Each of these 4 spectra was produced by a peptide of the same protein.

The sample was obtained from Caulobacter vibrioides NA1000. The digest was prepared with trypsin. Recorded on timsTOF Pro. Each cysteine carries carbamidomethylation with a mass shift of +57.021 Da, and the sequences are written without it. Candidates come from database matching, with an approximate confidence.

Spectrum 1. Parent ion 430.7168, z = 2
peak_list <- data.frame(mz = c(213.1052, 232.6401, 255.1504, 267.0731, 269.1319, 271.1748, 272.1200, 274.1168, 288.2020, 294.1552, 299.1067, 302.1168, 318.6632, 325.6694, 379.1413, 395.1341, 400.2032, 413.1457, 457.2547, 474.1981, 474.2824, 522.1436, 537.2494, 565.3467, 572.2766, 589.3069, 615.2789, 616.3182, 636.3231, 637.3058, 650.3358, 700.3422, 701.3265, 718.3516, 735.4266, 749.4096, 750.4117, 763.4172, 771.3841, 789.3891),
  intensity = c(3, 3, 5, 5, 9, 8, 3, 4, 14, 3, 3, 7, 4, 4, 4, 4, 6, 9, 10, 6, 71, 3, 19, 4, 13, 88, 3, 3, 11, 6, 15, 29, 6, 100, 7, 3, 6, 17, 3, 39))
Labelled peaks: 288.2020 (y2 +LR), 474.2824 (y3 +W), 589.3069 (y4 +D), 718.3516 (y5 +E), 789.3891 (y6 +A), 272.1200 (b3 +AAE), 271.1748 (y2-NH3), 457.2547 (y3-NH3), 572.2766 (y4-NH3), 700.3422 (y5-H2O), 701.3265 (y5-NH3), 771.3841 (y6-H2O)
Possible peptides:
- AAEDWLR (firm)

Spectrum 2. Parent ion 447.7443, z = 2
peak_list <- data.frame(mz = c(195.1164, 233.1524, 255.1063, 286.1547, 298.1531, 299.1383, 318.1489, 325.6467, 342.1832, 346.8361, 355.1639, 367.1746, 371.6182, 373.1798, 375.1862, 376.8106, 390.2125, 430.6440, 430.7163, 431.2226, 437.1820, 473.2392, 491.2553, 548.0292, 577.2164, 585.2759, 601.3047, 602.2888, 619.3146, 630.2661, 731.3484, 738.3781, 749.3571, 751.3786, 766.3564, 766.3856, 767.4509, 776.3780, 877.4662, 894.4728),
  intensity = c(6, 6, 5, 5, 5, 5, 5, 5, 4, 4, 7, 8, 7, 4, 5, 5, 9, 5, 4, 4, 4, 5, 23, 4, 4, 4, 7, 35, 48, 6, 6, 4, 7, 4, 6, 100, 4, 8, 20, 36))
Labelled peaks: 390.2125 (y3 +SQR), 491.2553 (y4 +T), 619.3146 (y5 +Q), 766.3856 (y6 +F), 286.1547 (y2-NH3), 373.1798 (y3-NH3), 473.2392 (y4-H2O), 601.3047 (y5-H2O), 602.2888 (y5-NH3), 749.3571 (y6-NH3), 375.1862 (y6-NH3^2), 894.4728 (precursor)
Possible peptides:
- KFQTSQR (firm)

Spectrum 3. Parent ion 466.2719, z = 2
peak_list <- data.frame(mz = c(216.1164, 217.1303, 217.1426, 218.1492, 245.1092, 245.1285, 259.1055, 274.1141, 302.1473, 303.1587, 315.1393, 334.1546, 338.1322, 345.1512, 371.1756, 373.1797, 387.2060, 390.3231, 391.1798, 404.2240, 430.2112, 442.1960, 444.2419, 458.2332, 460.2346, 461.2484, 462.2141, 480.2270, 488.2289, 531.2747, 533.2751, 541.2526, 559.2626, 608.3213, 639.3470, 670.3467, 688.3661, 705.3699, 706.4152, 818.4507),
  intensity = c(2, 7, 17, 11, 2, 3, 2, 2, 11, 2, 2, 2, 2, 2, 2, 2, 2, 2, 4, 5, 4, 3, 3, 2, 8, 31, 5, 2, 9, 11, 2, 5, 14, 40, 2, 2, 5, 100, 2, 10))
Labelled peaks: 218.1492 (y2 +AK), 404.2240 (y3 +W), 461.2484 (y4 +G), 608.3213 (y5 +F), 705.3699 (y6 +P), 818.4507 (y7 +L), 387.2060 (y3-NH3), 245.1285 (int PF), 302.1473 (int PFG), 462.2141 (int FGWA), 488.2289 (int PFGW), 559.2626 (int PFGWA)
Possible peptides:
- LLPFGWAK (firm)

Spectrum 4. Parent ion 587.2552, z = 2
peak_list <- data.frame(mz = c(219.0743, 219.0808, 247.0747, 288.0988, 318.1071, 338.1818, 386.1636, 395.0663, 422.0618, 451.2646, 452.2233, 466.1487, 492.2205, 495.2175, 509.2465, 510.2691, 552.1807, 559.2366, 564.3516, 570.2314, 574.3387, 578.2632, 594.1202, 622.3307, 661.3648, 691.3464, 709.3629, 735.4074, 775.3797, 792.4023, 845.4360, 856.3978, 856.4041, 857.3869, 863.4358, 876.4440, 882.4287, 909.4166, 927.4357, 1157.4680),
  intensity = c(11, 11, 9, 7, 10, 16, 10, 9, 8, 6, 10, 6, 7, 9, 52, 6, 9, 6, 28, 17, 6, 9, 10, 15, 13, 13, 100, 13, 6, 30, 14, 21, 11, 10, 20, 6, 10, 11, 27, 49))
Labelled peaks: 452.2233 (y3 +YNR), 509.2465 (y4 +G), 622.3307 (y5 +L), 709.3629 (y6 +S), 856.3978 (y7 +M[Oxidation]), 927.4357 (y8 +A), 247.0747 (b2 +DM), 552.1807 (b5 +AM[Oxidation]S), 492.2205 (y4-NH3), 691.3464 (y6-H2O), 792.4023 (y7-CH4SO), 863.4358 (y8-CH4SO), 909.4166 (y8-H2O), 219.0808 (a2)
Possible peptides:
- DMAM[Oxidation]SLGYNR (firm)

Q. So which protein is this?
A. Bacterial ceramide synthase (bcerS, A0A0H3C8X0).

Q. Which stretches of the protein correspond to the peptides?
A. AAEDWLR (116-122), LLPFGWAK (290-297), KFQTSQR (320-326), DMAMSLGYNR (340-349).

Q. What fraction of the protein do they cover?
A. The sequence coverage is 32 of 384 residues, equal to 8%.